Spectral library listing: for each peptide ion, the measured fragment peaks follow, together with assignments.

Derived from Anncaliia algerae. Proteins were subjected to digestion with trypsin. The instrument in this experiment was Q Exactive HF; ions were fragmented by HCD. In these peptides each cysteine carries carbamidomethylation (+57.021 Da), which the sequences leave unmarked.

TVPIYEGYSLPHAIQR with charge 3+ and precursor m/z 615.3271
102.055:12(immonium E) 120.081:39 129.102:49
136.076:41(immonium Y) 147.114:12 169.133:13
173.129:80(a2) 175.119:22(y1) 183.150:100
185.128:11 201.124:25(b2) 211.145:42
214.988:42 228.172:11 230.961:13
248.971:66 265.118:14 266.983:11
276.164:20 293.114:16 295.725:11
308.975:50 312.683:12(y5++) 361.209:21(y6++)
416.263:14(y3) 487.300:19(y4) 537.870:13
554.251:12 571.305:15(y10++) 606.274:10
624.351:11(y5) 625.346:10 635.835:10(y11++)
667.334:12 717.358:26(y12++) 717.867:28
721.410:88(y6) 921.529:15(y8) 1141.599:15(y10)
1272.747:11
Assignment confidence: near certain